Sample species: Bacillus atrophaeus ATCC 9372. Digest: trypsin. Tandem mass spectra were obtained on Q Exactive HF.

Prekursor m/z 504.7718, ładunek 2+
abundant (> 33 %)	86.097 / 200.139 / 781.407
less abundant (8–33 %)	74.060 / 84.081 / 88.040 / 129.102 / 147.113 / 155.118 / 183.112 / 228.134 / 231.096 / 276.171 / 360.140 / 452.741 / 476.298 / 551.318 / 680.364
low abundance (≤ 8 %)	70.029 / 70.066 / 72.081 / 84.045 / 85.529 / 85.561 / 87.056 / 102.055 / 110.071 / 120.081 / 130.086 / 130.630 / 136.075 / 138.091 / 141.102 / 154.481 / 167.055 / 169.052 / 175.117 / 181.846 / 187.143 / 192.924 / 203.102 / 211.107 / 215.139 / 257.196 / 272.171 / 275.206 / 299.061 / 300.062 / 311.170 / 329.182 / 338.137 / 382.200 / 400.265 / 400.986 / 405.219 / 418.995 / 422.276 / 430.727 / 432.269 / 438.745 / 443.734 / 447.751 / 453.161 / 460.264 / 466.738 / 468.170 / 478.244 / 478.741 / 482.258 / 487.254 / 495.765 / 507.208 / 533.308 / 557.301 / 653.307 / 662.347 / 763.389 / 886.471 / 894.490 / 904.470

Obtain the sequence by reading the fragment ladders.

Precursor m/z = 504.7718, charge = 2+, neutral mass = 1007.529 Da.

Start at 19.018 (water plus a proton) and follow the y series from the C-terminus:
y1 147.113: +128.095 = K
y2 275.206: +128.093 = K
y3 422.276: +147.070 = F
y4 551.318: +129.042 = E
y5 680.364: +129.046 = E
y6 781.407: +101.043 = T
y7 894.490: +113.083 = L/I
Going from the last y ion to the whole peptide (MH+): 114.05 = N

b-ion ladder, read starting at the N-terminus, from a single proton (1.007):
b2 228.134: +227.127 = maybe A + R, or L/I + N, or Q + V; order not shown
b3 329.182: +101.048 = T

Match: NLTEEFKK, calculated mass 1007.529 Da. The masses do not tell L from I, so that choice is not read from the ladders.

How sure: confident
Assigned peaks:
74.060	immonium T
84.045	immonium E-H2O
84.081	immonium K-NH3
86.097	immonium L/I
87.056	a(1)+
102.055	immonium E
120.081	immonium F
129.102	y(1)-H2O+
130.086	y(1)-NH3+
147.113	y(1)+
187.143	internal LT-CO
200.139	a(2)+
203.102	internal TE-CO
211.107	b(2)-NH3+
215.139	internal LT
228.134	b(2)+
231.096	internal TE
257.196	y(2)-H2O+
275.206	y(2)+
276.171	internal FK
311.170	b(3)-H2O+
329.182	b(3)+
360.140	internal TEE
382.200	y(6)-H2O++
422.276	y(3)+
438.745	y(7)-H2O++
447.751	y(7)++
495.765	p-H2O++
507.208	internal TEEF
533.308	y(4)-H2O+
551.318	y(4)+
662.347	y(5)-H2O+
680.364	y(5)+
781.407	y(6)+
894.490	y(7)+